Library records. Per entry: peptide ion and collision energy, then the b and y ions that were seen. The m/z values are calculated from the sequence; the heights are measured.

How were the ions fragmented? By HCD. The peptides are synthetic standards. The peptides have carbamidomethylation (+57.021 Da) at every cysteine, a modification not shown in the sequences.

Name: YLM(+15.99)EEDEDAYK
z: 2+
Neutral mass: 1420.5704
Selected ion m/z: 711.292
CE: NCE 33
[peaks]
147.113;4294 [y1],
277.155;4829 [b2],
310.176;4849 [y2],
381.213;4946 [y3],
424.190;2057 [b3],
496.240;3513 [y4],
553.233;435 [b4],
573.219;1819 [y9++],
625.283;3442 [y5],
629.761;608 [y10++],
682.275;210 [b5],
740.310;5449 [y6],
797.302;174 [b6],
869.352;6079 [y7],
998.395;10000 [y8],
1145.430;6743 [y9],
1258.514;768 [y10]

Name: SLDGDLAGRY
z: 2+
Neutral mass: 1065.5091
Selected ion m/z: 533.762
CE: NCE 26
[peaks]
182.081;1257 [y1],
201.123;2319 [b2],
373.172;148 [b4],
395.204;919 [y3],
433.704;696 [y8++],
466.241;1356 [y4],
488.199;130 [b5],
490.246;653 [y9++],
579.325;788 [y5],
694.352;656 [y6],
751.373;596 [y7],
866.400;10000 [y8],
979.484;71 [y9]

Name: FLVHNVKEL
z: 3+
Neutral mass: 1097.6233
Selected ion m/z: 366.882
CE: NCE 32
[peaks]
132.102;4021 [y1],
261.160;1638 [b2],
370.208;10000 [y6++],
389.239;3789 [y3],
419.743;2445 [y7++],
488.308;1037 [y4],
497.287;511 [b4],
602.351;2656 [y5],
611.330;718 [b5],
739.410;3223 [y6],
838.478;808 [y7],
838.493;808 [b7]

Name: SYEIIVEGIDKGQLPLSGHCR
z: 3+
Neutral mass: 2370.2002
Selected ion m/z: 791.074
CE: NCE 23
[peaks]
175.119;439 [y1],
251.103;1986 [b2],
380.145;4392 [b3],
413.703;4753 [y7++],
470.245;823 [y8++],
493.229;3770 [b4],
529.230;706 [y4],
606.313;1934 [b5],
616.262;980 [y5],
626.833;1044 [y11++],
684.346;1037 [y12++],
705.382;1378 [b6],
716.870;1465 [b13++],
729.346;793 [y6],
740.888;1161 [y13++],
769.399;9106 [y14++],
773.412;1576 [b14++],
826.399;7056 [y7],
833.920;4568 [y15++],
834.424;3459 [b7],
883.454;10000 [y16++],
891.446;475 [b8],
939.483;734 [y8],
939.996;8174 [y17++],
996.538;3113 [y18++],
1004.530;355 [b9],
1061.060;2260 [y19++],
1124.563;787 [y10],
1304.673;358 [b12],
1432.732;864 [b13],
1545.816;1218 [b14]

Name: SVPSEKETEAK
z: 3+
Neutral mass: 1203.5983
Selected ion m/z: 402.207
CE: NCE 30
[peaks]
147.113;2849 [y1],
187.108;3853 [b2],
218.150;4761 [y2],
347.193;398 [y3],
353.193;531 [y6++],
417.714;151 [y7++],
448.240;1722 [y4],
461.230;4607 [y8++],
509.756;10000 [y9++],
577.283;2076 [y5],
705.378;2351 [y6],
834.420;2278 [y7],
921.452;4729 [y8]

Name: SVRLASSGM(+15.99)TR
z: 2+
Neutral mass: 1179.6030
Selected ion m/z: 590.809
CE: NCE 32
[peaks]
175.119;10000 [y1],
187.108;3086 [b2],
276.167;3110 [y2],
284.131;4631 [y5++],
343.209;7910 [b3],
527.330;3555 [b5],
567.255;2059 [y5],
654.288;3638 [y6],
725.325;5371 [y7],
758.416;5054 [b8],
838.409;7324 [y8],
905.451;4749 [b9],
1006.499;2195 [b10]